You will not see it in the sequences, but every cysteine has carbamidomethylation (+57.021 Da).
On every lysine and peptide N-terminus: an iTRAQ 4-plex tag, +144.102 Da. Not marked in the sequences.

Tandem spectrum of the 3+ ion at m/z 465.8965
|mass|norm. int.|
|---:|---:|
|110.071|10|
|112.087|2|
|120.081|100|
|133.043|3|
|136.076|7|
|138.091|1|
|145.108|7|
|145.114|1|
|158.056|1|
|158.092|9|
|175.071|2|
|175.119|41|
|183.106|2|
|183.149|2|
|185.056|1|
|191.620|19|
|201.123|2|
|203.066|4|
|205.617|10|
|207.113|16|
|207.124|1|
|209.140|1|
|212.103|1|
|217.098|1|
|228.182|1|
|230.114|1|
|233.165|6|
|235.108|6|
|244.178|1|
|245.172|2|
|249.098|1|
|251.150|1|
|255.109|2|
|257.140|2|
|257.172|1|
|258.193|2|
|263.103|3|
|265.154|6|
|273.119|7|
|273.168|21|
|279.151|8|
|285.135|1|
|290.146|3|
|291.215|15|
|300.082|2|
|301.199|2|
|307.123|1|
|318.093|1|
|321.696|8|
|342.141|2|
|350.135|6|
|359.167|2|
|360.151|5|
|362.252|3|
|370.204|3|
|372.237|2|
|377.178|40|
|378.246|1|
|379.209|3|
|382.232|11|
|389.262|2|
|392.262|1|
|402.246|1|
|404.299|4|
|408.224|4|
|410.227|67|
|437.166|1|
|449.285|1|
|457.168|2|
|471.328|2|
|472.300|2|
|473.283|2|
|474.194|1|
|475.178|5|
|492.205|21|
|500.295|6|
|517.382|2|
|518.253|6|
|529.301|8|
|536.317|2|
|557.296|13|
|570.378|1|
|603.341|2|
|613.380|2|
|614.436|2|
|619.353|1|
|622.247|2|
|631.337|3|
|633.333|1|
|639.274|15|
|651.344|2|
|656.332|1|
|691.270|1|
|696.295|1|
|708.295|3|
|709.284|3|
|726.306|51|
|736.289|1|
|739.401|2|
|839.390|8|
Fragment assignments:
120.081  imm(F)
410.227  b2
726.306  y6
175.119  y1
377.178  y3
492.205  y4
273.168  b1
207.113  internal SF-CO
639.274  y5
557.296  b3
382.232  a2
205.617  b2++
110.071  imm(H)
158.092  y1-NH3
529.301  a3
279.151  b3++
839.390  y7
145.108  tag ion
273.119  y2-NH3
235.108  internal SF
350.135  internal SFD
360.151  y3-NH3
475.178  y4-NH3
203.066  internal DS
708.295  y6-H2O
263.103  internal FD
370.204  b5-H2O++
709.284  y6-NH3
290.146  y2
379.209  b5++
300.082  internal DSD-H2O
175.071  internal DS-CO
245.172  a1
201.123  internal IS
359.167  y3-H2O
739.401  b5-H2O
257.140  internal HF-CO
112.087  imm(R-NH3)
622.247  y5-NH3
185.056  internal DS-H2O
474.194  y4-H2O
318.093  internal DSD
285.135  internal HF
437.166  internal SFDS
217.098  internal SF-H2O
Assignment: QHFISFDSDR [very high, 99%]
Modified residues: only the fixed ones
Monoisotopic mass: 1394.6701 Da
Precursor mass error: -1.7 ppm
Source protein: Sorcin (Sri, Q6P069)
Residues: 107-116
Organism: Mus musculus
Stretches of unproven order: none

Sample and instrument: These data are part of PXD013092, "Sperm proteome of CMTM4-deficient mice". Sample source (organism): Mus musculus. The sample: material: sperm; itraq mix: Cmtm4 knockout and wild type. Enzyme used for proteolysis: trypsin. Recorded on Q Exactive.